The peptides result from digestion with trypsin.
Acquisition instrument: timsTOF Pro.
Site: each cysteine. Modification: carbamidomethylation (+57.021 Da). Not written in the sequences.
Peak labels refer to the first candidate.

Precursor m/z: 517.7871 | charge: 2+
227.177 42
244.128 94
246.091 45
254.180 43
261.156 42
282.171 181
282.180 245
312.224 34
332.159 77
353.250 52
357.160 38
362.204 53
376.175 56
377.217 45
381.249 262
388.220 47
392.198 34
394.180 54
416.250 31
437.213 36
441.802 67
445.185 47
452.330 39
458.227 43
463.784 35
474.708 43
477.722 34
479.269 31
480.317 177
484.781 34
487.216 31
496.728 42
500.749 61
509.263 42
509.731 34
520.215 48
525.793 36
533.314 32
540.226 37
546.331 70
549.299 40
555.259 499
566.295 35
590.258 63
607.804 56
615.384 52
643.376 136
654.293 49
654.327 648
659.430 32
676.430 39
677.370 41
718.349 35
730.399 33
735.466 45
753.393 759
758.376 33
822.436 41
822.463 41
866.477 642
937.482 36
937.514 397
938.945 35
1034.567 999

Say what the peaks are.
y2: 261.156
y3: 392.198
y4: 555.259
y5: 654.327
y6: 753.393
y7: 866.477
y8: 937.514
b3: 282.180
b4: 381.249
b5: 480.317
b6: 643.376
y2-NH3: 244.128
a6: 615.384
precursor: 1034.567
int MN: 246.091
int VVY: 362.204
int VYM: 394.180

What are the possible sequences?
PAIVVYMNK
ID confidence: 0.99
Other possibilities: none found

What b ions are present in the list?
b3, b4, b5 and b6.